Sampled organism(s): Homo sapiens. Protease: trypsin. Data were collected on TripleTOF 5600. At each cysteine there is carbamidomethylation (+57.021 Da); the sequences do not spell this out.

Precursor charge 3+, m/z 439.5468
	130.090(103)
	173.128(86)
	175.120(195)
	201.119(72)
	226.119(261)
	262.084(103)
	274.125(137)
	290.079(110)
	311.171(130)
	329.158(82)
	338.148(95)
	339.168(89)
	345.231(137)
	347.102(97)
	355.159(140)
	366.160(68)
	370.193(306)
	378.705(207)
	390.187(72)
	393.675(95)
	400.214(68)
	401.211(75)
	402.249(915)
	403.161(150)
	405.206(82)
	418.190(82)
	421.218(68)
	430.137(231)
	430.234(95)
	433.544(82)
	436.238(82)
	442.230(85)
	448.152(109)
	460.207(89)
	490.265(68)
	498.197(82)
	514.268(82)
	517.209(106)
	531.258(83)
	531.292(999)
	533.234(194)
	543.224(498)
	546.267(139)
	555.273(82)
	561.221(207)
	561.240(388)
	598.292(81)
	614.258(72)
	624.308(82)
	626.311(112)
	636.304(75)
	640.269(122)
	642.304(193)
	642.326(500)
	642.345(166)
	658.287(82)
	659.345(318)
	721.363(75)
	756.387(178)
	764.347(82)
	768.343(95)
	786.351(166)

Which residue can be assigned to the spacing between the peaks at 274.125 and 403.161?
Peak-to-peak difference 129.036; matches glutamate (E), residue mass 129.043.

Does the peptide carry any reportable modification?
Negative.

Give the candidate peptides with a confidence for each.
LCEGTPQEGGLR
Confidence: very high, 99%

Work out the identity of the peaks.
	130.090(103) ?
	173.128(86) ?
	175.120(195) y(1)
	201.119(72) ?
	226.119(261) internal-PQ
	262.084(103) ?
	274.125(137) b(2)
	290.079(110) ?
	311.171(130) ?
	329.158(82) ?
	338.148(95) ?
	339.168(89) ?
	345.231(137) y(3)
	347.102(97) internal-CEG
	355.159(140) ?
	366.160(68) ?
	370.193(306) y(7)-NH3^2
	378.705(207) y(7)^2
	390.187(72) ?
	393.675(95) ?
	400.214(68) ?
	401.211(75) ?
	402.249(915) y(4)
	403.161(150) b(3)
	405.206(82) ?
	418.190(82) ?
	421.218(68) ?
	430.137(231) ?
	430.234(95) ?
	433.544(82) precursor-H2O^3
	436.238(82) ?
	442.230(85) ?
	448.152(109) internal-CEGT
	460.207(89) ?
	490.265(68) ?
	498.197(82) ?
	514.268(82) y(5)-NH3
	517.209(106) ?
	531.258(83) ?
	531.292(999) y(5)
	533.234(194) ?
	543.224(498) b(5)-H2O
	546.267(139) ?
	555.273(82) ?
	561.221(207) ?
	561.240(388) b(5)
	598.292(81) ?
	614.258(72) ?
	624.308(82) ?
	626.311(112) ?
	636.304(75) ?
	640.269(122) b(6)-H2O
	642.304(193) ?
	642.326(500) y(6)-NH3
	642.345(166) ?
	658.287(82) b(6)
	659.345(318) y(6)
	721.363(75) ?
	756.387(178) y(7)
	764.347(82) ?
	768.343(95) b(7)-H2O
	786.351(166) b(7)

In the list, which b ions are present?
b2, b3, b5, b6 and b7.

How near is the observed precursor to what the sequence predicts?
Calculation gives m/z 439.5470, hence an error of -0.4 ppm.